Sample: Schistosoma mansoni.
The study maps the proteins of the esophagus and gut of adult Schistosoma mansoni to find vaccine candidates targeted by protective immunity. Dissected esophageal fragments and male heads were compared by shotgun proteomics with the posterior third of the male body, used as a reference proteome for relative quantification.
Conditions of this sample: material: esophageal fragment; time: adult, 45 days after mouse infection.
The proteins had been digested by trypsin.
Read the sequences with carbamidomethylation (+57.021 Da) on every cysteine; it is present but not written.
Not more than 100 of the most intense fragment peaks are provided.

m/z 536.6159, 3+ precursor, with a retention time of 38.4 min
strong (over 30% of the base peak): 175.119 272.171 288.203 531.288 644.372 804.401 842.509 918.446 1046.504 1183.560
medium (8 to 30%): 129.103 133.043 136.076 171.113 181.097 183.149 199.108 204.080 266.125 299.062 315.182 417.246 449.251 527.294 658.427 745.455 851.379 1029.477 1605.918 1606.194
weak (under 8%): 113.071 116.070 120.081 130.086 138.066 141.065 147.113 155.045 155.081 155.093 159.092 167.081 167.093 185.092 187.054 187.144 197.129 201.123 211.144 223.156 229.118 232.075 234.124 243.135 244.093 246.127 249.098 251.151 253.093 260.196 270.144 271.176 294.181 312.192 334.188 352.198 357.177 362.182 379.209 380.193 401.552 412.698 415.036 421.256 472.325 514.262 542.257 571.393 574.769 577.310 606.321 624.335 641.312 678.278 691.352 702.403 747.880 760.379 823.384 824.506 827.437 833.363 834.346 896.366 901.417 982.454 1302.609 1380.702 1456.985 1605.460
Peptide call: LPTIHQNCINEIR
Confidence: confident, 99%
Mods: only the fixed ones; Molecular formula: C68H114N22O21S; Calculated mass: 1606.8250 Da; Intensity explained: 61%; Backbone bonds with an ion: 12 of 12; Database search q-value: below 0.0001; From protein: Actin-related protein 2/3 complex subunit (A0A5K4F1Q8); Residues: 322-334; Organism: Schistosoma mansoni; Precursor neutral mass: 1606.826 Da; Residues the ladder does not order: none
Peak annotations: imm C(cam) = 133.043, internal PT-CO = 171.113, y1+ = 175.119, internal PT-H2O = 181.097, a2+ = 183.149, internal PT = 199.108, b2+ = 211.144, internal IH-CO = 223.156, internal EI = 243.135, internal NE = 244.093, internal IH = 251.151, internal HQ = 266.125, y2-NH3+ = 271.176, y2+ = 288.203, b3-H2O+ = 294.181, b3+ = 312.192, internal TIH-H2O = 334.188, internal TIH = 352.198, internal INE = 357.177, internal IHQ = 379.209, y3+ = 417.246, internal PTIH = 449.251, y4-NH3+ = 514.262, y4+ = 531.288, internal PTIHQ = 577.310, y5+ = 644.372, internal PTIHQN = 691.352, y12++ = 747.880, y6+ = 804.401, y7-NH3+ = 901.417, y7+ = 918.446, y8-NH3+ = 1029.477, y8+ = 1046.504, y9+ = 1183.560
Further peaks fit a co-eluting peptide: CAPSSVLLAR (2+, m/z 537.29): b2+ = 232.075, y4+ = 472.325, y5+ = 571.393, y6+ = 658.427, y7+ = 745.455, y8+ = 842.509